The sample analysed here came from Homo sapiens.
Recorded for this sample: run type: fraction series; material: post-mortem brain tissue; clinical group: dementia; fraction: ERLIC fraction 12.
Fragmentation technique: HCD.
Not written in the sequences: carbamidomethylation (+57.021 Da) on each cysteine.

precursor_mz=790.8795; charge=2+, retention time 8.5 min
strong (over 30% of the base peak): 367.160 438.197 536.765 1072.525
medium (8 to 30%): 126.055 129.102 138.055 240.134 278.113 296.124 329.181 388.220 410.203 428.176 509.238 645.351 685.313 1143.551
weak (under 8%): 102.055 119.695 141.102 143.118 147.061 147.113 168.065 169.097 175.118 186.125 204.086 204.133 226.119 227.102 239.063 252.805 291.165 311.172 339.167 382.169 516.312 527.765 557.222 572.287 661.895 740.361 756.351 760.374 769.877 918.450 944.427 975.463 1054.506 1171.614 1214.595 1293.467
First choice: [-17.0265]-QSPAAAPGGTDEKPSGK
How sure: confident
Modifications: cyclisation to pyroglutamate on the N-terminus
Molecular formula: C66H105N19O26
Matched intensity: 82%
Bonds covered: 13 of 16
Protein: 26S proteasome non-ATPase regulatory subunit 2 (PSMD2, Q13200)
Fragment matches:
Imm-E	102.055
y1-H2O	129.102
internal-PA-CO	141.102
y1	147.113
internal-PA	169.097
y2-H2O	186.125
y2	204.133
internal-APG	226.119
internal-PAA	240.134
b3-H2O	278.113
y3	291.165
b3	296.124
internal-PAAA	311.172
a4	339.167
b4	367.160
y4	388.220
a5	410.203
internal-PGGTD	428.176
b5	438.197
b6	509.238
y5	516.312
y11-H2O++	527.765
y11++	536.765
internal-PGGTDE	557.222
y12++	572.287
y6	645.351
y7	760.374
y9	918.450
y10	975.463
y11-H2O	1054.506
y11	1072.525
y12	1143.551
y13	1214.595